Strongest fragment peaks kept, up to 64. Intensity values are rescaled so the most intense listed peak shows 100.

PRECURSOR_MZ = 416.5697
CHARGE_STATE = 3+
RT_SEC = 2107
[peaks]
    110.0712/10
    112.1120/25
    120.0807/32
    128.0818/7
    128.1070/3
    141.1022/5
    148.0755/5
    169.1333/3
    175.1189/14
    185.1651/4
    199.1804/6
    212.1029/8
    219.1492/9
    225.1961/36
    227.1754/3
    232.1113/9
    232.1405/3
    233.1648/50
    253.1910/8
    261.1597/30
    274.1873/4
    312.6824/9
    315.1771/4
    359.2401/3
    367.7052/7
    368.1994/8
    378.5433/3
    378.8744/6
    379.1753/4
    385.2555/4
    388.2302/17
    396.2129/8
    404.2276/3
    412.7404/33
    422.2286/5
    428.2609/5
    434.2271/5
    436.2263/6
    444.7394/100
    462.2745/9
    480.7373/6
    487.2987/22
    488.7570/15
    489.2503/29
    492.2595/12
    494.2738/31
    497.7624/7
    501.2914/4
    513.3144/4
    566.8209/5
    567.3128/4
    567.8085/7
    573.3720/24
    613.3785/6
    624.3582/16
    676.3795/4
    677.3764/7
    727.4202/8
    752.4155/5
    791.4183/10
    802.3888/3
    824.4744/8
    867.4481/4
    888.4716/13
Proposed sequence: LFVPNK[Carbamidomethyl]LM[Oxidation]GR (fairly high)
Modifications: carbamidomethylation on K6 and oxidation on M8
Calculated mass: 1246.6856 Da
Intensity explained: 54%
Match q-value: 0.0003
Protein: Condensin complex subunit 1 (dpy-28, Q9U2M1)
Position in protein: 1114-1123
Organism: Caenorhabditis elegans
Order not fixed by the main ion series: none
Identified fragments: 120.0807 (immonium F), 175.1189 (y1), 212.1029 (internal-PN), 232.1405 (y2), 233.1648 (a2), 261.1597 (b2), 315.1771 (y3-CH4SO), 378.8744 (y9^3), 379.1753 (y3), 396.2129 (y6^2), 412.7404 (y7-CH4SO^2), 428.2609 (y4-CH4SO), 436.2263 (y7-NH3^2), 444.7394 (y7^2), 462.2745 (y8-CH4SO^2), 492.2595 (y4), 494.2738 (y8^2), 567.8085 (y9^2), 613.3785 (y5-CH4SO), 677.3764 (y5), 727.4202 (y6-CH4SO), 791.4183 (y6), 824.4744 (y7-CH4SO), 888.4716 (y7)

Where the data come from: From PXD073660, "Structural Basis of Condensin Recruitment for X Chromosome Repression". The material is from Caenorhabditis elegans. Experimental condition: treatment: BS3 cross-linking; dose: 0.5 mM BS3; extract: in-gel trypsin digest of cross-linked bands. The digestion used trypsin. Instrument | Orbitrap Ascend.